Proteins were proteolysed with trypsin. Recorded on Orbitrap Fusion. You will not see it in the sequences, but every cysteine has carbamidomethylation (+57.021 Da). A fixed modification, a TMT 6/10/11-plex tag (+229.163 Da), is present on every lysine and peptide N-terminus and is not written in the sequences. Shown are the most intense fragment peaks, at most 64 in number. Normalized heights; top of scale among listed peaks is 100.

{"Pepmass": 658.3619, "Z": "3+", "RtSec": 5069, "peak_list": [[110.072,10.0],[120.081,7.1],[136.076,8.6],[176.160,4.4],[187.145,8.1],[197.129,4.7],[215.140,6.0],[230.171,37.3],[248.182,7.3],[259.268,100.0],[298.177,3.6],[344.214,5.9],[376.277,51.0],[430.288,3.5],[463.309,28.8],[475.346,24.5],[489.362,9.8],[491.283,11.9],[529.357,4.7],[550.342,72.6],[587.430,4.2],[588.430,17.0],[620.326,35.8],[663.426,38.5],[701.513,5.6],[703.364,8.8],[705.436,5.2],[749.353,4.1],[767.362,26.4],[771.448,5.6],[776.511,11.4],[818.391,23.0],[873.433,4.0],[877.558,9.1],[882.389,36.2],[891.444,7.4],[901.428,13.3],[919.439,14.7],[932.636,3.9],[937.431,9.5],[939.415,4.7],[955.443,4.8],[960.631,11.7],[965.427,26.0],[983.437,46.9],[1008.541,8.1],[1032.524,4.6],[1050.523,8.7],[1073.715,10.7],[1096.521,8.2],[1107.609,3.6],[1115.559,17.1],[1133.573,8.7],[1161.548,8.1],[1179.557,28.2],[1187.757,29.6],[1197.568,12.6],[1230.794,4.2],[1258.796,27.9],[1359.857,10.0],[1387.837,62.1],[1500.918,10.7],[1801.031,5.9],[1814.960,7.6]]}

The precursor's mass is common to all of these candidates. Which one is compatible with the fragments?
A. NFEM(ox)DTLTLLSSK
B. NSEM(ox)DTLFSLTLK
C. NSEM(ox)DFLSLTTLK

A, that is, NFEM(ox)DTLTLLSSK.

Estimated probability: 0.99
Peaks accounted for:
imm(F)	120.08
internal TL-CO	187.15
internal TL-H2O	197.13
internal TL	215.14
tag ion	230.17
b1	344.21
y1	376.28
y2	463.31
b2	491.28
y3	550.34
b3	620.33
y4	663.43
b4-CH4SO	703.36
b4-H2O	749.35
b4	767.36
y5	776.51
b5-CH4SO	818.39
y6	877.56
b5	882.39
b6-CH4SO	919.44
a6	955.44
b6-H2O	965.43
b6	983.44
b7-CH4SO	1032.52
b7	1096.52
b8-CH4SO	1133.57
b8-H2O	1179.56
b8	1197.57
Apparently also in the isolation window: KYPLLNAEIQGDELIVK [z=4] - y2 475.35, y3 588.43, y4 701.51, b4 960.63, b5 1073.72, b6 1187.76, b7 1258.80, b8 1387.84, b9 1500.92, b12 1801.03